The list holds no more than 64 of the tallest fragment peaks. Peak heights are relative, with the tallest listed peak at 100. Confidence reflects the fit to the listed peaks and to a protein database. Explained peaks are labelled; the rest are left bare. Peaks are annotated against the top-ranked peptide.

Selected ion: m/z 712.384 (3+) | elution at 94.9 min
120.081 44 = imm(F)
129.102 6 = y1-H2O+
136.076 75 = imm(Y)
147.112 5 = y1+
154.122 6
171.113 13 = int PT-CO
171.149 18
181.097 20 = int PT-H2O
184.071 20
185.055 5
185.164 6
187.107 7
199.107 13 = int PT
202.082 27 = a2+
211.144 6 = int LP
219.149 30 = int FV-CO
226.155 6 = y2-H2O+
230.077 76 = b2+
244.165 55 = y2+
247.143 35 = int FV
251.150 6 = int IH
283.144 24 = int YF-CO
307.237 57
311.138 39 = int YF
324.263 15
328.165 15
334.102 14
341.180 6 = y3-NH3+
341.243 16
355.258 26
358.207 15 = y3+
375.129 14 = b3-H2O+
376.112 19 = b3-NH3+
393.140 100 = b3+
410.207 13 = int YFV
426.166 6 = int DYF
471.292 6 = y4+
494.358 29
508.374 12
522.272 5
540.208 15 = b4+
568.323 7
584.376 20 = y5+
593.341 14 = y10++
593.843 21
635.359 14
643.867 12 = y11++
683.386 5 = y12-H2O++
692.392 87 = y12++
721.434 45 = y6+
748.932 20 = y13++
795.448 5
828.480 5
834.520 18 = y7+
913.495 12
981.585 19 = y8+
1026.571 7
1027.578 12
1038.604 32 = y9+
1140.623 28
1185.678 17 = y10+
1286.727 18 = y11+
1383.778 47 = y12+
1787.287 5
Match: NDYFVLPTFGFIHLLNPK, probability 99%
Molecular formula: C105H151N23O25
Calculated mass: 2134.1251 Da
Backbone bonds with an ion: 16 of 17
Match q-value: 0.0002
Residues the ladder does not order: N1-D2

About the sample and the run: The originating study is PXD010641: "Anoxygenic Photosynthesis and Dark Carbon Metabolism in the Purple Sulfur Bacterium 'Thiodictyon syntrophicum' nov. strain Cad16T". The sample analysed here came from Candidatus Thiodictyon syntrophicum str. Cad16. Sample conditions: strain: Cad16T; genome: GCA_002813775.1; material: cells from in situ dialysis bag culture; medium: autotrophic Pfennig's medium II; setting: Lake Cadagno chemocline, in situ. Proteolysis was carried out with trypsin. The peptide ions were fragmented by HCD; the mass spectrometer was Q Exactive.